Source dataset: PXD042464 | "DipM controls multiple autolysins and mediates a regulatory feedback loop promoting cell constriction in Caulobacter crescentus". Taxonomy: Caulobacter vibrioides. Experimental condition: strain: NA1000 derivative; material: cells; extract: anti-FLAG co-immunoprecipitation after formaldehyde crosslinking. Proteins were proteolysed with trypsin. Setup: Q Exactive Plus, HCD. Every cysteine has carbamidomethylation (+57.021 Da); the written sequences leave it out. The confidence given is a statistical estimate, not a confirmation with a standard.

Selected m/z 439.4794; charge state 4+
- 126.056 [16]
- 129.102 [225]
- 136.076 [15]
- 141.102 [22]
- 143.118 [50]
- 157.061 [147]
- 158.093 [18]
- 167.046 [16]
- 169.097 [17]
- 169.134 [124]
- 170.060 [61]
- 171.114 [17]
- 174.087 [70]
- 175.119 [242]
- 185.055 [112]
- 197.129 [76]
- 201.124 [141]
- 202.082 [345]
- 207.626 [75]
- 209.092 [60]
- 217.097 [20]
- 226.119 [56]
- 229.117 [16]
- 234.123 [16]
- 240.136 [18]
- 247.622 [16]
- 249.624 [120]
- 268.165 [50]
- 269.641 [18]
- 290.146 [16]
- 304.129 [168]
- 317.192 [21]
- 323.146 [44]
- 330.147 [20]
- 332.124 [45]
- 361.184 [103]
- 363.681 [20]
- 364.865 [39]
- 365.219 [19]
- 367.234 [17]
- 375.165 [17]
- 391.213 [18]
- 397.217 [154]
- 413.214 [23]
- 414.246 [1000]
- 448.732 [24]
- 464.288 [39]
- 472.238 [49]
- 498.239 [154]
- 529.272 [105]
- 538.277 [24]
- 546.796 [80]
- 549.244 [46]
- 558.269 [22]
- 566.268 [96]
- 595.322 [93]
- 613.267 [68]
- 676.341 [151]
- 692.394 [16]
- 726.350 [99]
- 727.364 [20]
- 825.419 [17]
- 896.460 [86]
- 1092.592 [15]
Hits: {"DKANHPPVAVLDHADR": "99%"}
PTMs: none; Calculated monoisotopic mass: 1753.8860 Da; Precursor mass error: +1.4 ppm; Matched intensity: 35%; Bonds covered: 10 of 15; Protein match: Salicylate hydroxylase (CCNA_00539, A0A0H3C627); Protein positions: 378-393; Species: Caulobacter vibrioides; Observed mass: 1753.888 Da; Order not fixed by the main ion series: D1-H5, P7-V8
Identified fragments:
- y1-NH3, 158.09
- y1, 175.12
- b2-H2O, 226.12
- y4++, 249.62
- internal PVA, 268.17
- y2, 290.15
- internal ANH, 323.15
- y3, 361.18
- y6++, 363.68
- y10+++, 364.87
- internal PPVA, 365.22
- internal PVAV, 367.23
- y11+++, 397.22
- y7++, 413.21
- y8++, 448.73
- internal PPVAV, 464.29
- y4, 498.24
- y10-NH3++, 538.28
- y10++, 546.80
- b5-NH3, 549.24
- b5, 566.27
- y11++, 595.32
- y5, 613.27
- y6, 726.35
- y7, 825.42
- y8, 896.46
- y10, 1092.59